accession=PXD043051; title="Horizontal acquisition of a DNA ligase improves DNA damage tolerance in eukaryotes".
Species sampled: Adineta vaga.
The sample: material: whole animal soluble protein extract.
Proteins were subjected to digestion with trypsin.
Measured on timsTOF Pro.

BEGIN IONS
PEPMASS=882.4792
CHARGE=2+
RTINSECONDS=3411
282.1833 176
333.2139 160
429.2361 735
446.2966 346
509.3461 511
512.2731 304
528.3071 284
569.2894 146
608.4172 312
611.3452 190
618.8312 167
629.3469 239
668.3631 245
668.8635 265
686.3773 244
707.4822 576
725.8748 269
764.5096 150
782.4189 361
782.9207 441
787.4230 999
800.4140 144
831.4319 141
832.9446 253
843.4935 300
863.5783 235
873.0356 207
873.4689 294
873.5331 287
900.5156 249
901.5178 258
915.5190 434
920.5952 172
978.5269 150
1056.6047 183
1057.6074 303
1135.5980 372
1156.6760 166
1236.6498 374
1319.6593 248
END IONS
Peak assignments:
333.2139  y3 +SVK
446.2966  y4 +L
787.4230  y7 +PED
915.5190  y8 +K
1135.5980  y10 +GY
1236.6498  y11 +T
618.8312  y11++
668.3631  y12++ +V
725.8748  y13++ +D
782.4189  y14++ +L
832.9446  y15++ +T
429.2361  b4
528.3071  b5 +V
629.3469  b6 +T
686.3773  b7 +G
611.3452  b6-H2O
831.4319  b8-H2O
800.4140  b15-H2O++
873.4689  precursor-H2O++
668.8635  y12++ isotope
782.9207  y14++ isotope
Top candidate: VTLDVTGYKPEDLSVK
How sure: 0.99
Elemental formula: C79H130N18O27
Theoretical neutral mass: 1762.9353 Da
Error: +4.9 ppm
Share of listed intensity explained: 59%
Bond coverage: 11 of 15